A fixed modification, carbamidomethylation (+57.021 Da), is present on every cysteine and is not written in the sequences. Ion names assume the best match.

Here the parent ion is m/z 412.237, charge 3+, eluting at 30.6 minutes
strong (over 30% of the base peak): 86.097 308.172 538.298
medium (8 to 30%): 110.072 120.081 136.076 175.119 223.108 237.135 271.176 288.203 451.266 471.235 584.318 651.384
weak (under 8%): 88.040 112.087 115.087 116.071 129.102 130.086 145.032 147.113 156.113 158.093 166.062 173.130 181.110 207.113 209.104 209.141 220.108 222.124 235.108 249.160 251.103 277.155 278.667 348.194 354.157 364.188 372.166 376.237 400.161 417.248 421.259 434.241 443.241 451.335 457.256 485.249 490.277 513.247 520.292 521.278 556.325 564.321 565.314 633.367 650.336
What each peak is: 86.097 immonium L/I; 110.072 immonium H; 112.087 immonium R-NH3; 136.076 immonium Y; 158.093 y1-NH3; 175.119 y1; 181.110 int(HA-CO); 207.113 int(AY-CO); 209.104 int(HA); 209.141 a2; 223.108 int(SY-CO); 235.108 int(AY); 237.135 b2; 249.160 int(YI-CO); 251.103 int(SY); 271.176 y2-NH3; 277.155 int(YI); 288.203 y2; 308.172 b3; 348.194 int(AYI); 364.188 int(ISY); 372.166 int(HAY); 434.241 y3-NH3; 443.241 a4; 451.266 y3; 471.235 b4; 485.249 int(HAYI); 520.292 y4-H2O; 538.298 y4; 556.325 a5; 584.318 b5; 633.367 y5-H2O; 651.384 y5
Hits:
#1 VHAYIISYLR - 0.99
Formula: C59H91N15O14
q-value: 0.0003
From protein: Dynamin family protein (M513_10389, A0A085LUW3)
Position in protein: 306-315
Residues the ladder does not order: V1-H2

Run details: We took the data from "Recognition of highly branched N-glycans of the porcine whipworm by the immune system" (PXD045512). Source organism: Trichuris suis. The peptides result from digestion with trypsin. Spectra were acquired on Q Exactive.